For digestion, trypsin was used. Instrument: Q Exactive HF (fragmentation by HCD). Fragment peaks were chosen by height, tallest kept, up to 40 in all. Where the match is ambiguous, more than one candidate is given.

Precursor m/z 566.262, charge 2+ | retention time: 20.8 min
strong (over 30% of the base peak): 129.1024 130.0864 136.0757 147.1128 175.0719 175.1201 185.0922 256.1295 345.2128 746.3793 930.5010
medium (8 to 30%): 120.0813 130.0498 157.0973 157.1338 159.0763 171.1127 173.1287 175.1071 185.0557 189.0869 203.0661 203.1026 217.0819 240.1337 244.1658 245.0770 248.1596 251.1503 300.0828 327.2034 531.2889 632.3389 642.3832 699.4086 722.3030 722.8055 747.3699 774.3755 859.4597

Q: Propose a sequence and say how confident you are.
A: DSDDGPSLPTK - 99%

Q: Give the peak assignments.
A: 129.1024 (y1-H2O+), 130.0864 (y1-NH3+), 147.1128 (y1+), 175.0719 (a2+), 185.0557 (b2-H2O+), 203.0661 (b2+), 248.1596 (y2+), 300.0828 (b3-H2O+), 327.2034 (y3-H2O+), 345.2128 (y3+), 642.3832 (y6+), 699.4086 (y7+)

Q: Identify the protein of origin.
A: Protein RER1 (Rer1, Q9CQU3), residues 94 to 104.